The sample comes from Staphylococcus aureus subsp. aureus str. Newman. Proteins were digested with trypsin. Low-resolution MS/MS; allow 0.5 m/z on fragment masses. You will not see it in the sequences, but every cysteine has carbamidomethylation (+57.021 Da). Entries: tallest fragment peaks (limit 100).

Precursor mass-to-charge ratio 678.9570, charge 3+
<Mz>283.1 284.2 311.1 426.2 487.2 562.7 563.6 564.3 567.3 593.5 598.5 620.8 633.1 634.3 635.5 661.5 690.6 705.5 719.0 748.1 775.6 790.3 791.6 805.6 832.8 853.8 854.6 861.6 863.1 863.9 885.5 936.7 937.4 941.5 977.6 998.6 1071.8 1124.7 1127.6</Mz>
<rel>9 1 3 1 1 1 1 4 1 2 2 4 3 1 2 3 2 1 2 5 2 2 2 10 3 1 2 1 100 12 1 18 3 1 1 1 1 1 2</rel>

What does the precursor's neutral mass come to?
2033.849 Da, found by subtracting 1.00728 from the m/z and multiplying the difference by 3.

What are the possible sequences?
YFDDDDMWNKAENMLK - confident, 99%

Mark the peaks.
633.1: y10++ | 690.6: y11++ | 748.1: y12++ | 805.6: y13++ | 863.1: y14++ | 936.7: y15++ | 311.1: b2 | 283.1: a2

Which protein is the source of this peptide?
Threonine--tRNA ligase (thrS, A6QHL6), residues 433 to 448.

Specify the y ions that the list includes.
y10, y11, y12, y13, y14 and y15.

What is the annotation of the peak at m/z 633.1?
What appears at m/z 633.1 is y10++, namely the last 10 residues (MWNKAENMLK), charge 2+.

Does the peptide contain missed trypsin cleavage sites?
The missed-cleavage count is 1, with no cut after K10.